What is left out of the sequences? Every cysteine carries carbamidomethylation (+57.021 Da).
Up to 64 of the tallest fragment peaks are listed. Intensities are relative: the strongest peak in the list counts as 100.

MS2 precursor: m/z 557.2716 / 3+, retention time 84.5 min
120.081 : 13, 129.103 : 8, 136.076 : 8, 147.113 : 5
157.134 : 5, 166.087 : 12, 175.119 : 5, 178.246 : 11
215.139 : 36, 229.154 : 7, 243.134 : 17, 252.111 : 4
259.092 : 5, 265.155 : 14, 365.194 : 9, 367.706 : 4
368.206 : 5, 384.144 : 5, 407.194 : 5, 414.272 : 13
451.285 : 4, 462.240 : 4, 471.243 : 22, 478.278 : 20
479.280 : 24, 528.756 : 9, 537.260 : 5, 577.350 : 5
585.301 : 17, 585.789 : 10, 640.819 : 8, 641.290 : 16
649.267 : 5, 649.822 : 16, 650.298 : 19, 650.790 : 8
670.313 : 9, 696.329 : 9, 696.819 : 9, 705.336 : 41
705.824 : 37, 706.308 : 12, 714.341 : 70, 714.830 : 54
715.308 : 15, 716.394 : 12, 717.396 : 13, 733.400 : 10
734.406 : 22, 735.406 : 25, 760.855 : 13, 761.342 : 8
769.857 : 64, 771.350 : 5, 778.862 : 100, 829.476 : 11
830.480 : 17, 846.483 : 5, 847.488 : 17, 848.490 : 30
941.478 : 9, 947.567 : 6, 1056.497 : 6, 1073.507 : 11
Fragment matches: none
Top candidate: not identified

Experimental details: The biological material was derived from Moorella thermoacetica ATCC 39073. Experimental condition: strain: ATCC 39073. Enzymatic digestion was performed using trypsin. Peptides were fragmented with HCD and the spectra were recorded on Orbitrap Fusion Lumos.